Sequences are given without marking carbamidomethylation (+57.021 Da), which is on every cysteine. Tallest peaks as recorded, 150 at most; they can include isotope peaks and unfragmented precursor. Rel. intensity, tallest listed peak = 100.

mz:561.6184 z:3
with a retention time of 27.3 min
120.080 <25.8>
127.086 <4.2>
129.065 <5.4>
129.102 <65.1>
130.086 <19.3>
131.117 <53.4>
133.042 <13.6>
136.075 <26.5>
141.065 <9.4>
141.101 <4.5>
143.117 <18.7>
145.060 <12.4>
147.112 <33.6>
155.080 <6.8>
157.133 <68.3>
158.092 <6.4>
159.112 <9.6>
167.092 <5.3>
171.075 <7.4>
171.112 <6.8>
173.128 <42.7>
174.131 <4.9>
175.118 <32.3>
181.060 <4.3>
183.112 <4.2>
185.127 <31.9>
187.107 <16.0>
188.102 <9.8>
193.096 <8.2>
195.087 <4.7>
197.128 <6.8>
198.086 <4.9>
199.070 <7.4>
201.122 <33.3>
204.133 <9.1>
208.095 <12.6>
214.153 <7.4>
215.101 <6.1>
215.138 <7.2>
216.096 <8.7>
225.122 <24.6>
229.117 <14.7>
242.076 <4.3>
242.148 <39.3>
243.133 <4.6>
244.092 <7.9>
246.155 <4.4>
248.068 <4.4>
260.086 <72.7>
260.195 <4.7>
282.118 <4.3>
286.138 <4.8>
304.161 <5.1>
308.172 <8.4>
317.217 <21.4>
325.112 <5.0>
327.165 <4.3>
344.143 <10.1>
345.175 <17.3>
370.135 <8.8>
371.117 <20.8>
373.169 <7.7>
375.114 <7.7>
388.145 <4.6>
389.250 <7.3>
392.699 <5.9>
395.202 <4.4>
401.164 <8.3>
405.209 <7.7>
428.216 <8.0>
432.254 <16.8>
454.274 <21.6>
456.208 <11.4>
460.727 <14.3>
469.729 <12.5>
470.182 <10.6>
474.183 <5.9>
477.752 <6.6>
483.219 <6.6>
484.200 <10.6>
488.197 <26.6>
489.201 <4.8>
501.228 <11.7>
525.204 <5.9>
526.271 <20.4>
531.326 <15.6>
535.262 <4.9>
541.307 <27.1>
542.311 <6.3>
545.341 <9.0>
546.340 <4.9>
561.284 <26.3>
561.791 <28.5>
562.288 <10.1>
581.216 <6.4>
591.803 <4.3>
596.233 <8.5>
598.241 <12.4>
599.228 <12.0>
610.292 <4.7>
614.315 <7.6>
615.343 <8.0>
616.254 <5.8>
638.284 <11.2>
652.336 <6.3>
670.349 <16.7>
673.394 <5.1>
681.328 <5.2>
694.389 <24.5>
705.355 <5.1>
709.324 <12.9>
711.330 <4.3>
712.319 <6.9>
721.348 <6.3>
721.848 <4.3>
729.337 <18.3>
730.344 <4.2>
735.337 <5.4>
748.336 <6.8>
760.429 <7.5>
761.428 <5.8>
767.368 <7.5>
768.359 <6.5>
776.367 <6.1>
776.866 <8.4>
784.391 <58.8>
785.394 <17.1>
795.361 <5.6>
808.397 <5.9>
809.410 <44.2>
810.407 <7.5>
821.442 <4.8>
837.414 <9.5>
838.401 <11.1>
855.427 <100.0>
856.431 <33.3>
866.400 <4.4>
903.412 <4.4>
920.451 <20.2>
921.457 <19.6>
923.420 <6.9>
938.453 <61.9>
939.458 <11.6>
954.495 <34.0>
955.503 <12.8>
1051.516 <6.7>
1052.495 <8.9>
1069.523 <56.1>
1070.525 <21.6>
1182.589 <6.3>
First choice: IQSGDIDVANESHGIK
ID confidence: 0.99
Calculated monoisotopic mass: 1681.8271 Da; Matched intensity: 43%; Cleavages seen: 12 of 15; Measured neutral mass: 1681.833 Da
Explained peaks: y1 at 147.112; y2 at 260.195; y3 at 317.217; y3^2 at 159.112; y4 at 454.274; y5 at 541.307; y6 at 670.349; y7 at 784.391; y7^2 at 392.699; y8 at 855.427; y8^2 at 428.216; y9 at 954.495; y9^2 at 477.752; y10 at 1069.523; y10^2 at 535.262; y11^2 at 591.803; y14^2 at 721.348; b2 at 242.148; b5 at 501.228; b6 at 614.315; b7 at 729.337; b14^2 at 712.319; y1-H2O at 129.102; y1-NH3 at 130.086; y6-H2O at 652.336; y6-NH3^2 at 327.165; y7-NH3 at 767.368; y8-H2O at 837.414; y8-NH3 at 838.401; y10-H2O at 1051.516; y10-NH3 at 1052.495; y15-H2O^2 at 776.367; y15-NH3^2 at 776.866; b2-NH3 at 225.122; b5-H2O at 483.219; b5-NH3 at 484.200; b7-H2O at 711.330; a2 at 214.153; int(SGD-H2O) at 242.076; int(SGD) at 260.086; int(SHG) at 282.118; int(GDI) at 286.138; int(HGI) at 308.172; int(DID) at 344.143; int(SGDI) at 373.169; int(QSGD) at 388.145; int(SHGI) at 395.202; int(GDID) at 401.164; y5 13C at 542.311; y14^2 13C at 721.848; b7 13C at 730.344; y7 13C at 785.394; y8 13C at 856.431; y9 13C at 955.503; y10 13C at 1070.525

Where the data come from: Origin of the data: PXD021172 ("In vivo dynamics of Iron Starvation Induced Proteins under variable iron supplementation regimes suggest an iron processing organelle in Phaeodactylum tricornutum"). In terms of species, the sample is from Phaeodactylum tricornutum. Sample details: material: cells. Digestion protease: trypsin. The data come from Q Exactive Plus.